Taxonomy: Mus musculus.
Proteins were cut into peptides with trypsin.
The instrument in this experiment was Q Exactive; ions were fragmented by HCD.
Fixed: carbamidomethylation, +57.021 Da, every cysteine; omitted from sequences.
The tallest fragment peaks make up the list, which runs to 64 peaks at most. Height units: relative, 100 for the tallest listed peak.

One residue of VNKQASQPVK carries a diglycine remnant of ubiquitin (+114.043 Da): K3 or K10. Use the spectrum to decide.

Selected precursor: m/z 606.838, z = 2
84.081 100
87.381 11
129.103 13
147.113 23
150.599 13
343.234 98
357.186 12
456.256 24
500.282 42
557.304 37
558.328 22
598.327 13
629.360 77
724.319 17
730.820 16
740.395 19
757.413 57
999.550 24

The site is K3, that is, VNK(gg)QASQPVK. Agreement with y3 at 343.234, y6 at 629.360 and y7 at 757.413 is found for K3 but not for K10.

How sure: 0.99
Peaks accounted for: immonium K-NH3 = 84.081 | y1-H2O = 129.103 | y1 = 147.113 | y3 = 343.234 | int(NK(gg)) = 357.186 | b3 = 456.256 | y8(2+) = 500.282 | y9(2+) = 557.304 | y5 = 558.328 | precursor-NH3(2+) = 598.327 | y6 = 629.360 | y7-NH3 = 740.395 | y7 = 757.413 | y8 = 999.550